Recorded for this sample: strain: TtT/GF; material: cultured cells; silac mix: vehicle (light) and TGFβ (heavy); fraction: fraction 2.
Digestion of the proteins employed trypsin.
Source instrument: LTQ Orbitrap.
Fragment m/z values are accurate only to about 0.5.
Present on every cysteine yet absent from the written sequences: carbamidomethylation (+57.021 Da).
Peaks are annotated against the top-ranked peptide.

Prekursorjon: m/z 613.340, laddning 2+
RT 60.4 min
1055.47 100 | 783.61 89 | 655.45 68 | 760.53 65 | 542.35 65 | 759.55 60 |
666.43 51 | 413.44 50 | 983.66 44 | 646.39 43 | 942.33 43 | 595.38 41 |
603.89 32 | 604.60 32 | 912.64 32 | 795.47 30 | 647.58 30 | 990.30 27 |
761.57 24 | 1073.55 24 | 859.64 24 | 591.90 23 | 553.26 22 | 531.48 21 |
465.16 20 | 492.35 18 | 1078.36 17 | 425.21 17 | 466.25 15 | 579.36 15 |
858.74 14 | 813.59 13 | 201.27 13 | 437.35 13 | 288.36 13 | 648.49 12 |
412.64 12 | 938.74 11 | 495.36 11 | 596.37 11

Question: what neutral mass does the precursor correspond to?
The expression (m/z − 1.00728) × 2 evaluates to 1224.665 Da.

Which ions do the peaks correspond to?
413.44,y3 +FIK[Label:13C(6)]
542.35,y4 +E
655.45,y5 +L
783.61,y6 +Q
912.64,y7 +E
983.66,y8 +A
492.35,y8^2+
813.59,b7
1073.55,b9 +FI
425.21,b4-H2O
553.26,b5-H2O
666.43,b6-H2O
795.47,b7-H2O
603.89,parent-H2O^2+

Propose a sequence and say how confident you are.
1. ELAEQLEFIK[Label:13C(6)]: 0.99

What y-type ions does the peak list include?
y3, y4, y5, y6, y7 and y8.

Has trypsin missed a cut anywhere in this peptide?
No site was missed.

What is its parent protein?
Laminin subunit beta-1 (Lamb1, P02469), residues 1301 to 1310.